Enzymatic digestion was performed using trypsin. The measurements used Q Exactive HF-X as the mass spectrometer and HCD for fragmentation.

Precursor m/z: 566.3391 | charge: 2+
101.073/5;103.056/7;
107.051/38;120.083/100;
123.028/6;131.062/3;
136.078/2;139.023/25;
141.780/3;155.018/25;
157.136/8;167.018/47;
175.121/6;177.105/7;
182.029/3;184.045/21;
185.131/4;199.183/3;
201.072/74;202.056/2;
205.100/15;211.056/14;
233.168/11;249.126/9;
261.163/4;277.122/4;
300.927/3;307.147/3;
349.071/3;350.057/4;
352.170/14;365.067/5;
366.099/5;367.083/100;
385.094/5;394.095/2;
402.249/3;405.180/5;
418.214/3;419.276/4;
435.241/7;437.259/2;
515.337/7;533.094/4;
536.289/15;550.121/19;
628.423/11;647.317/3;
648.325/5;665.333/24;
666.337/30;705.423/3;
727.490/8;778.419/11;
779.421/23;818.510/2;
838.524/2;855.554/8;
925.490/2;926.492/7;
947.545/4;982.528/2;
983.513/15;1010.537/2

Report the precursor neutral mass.
The calculation (m/z − 1.00728) × 2 returns 1130.664 Da.

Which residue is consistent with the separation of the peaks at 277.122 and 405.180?
The distance between the peaks is 128.058, which fits the residue mass of glutamine (Q), 128.059.

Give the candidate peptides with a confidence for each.
1. FEQVILNIR (0.99)

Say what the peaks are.
imm Q (101.073); imm F (120.083); y1 (175.121); a2 (249.126); b2 (277.122); y3 (402.249); b3 (405.180); y4 (515.337); y5 (628.423); y6 (727.490); y7-NH3 (838.524); y7 (855.554)

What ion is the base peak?
The annotation at m/z 120.083 is imm F, which stands for the immonium ion of phenylalanine.

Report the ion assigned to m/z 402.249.
The ion y3 accounts for m/z 402.249: the last 3 residues (NIR), charge 1+.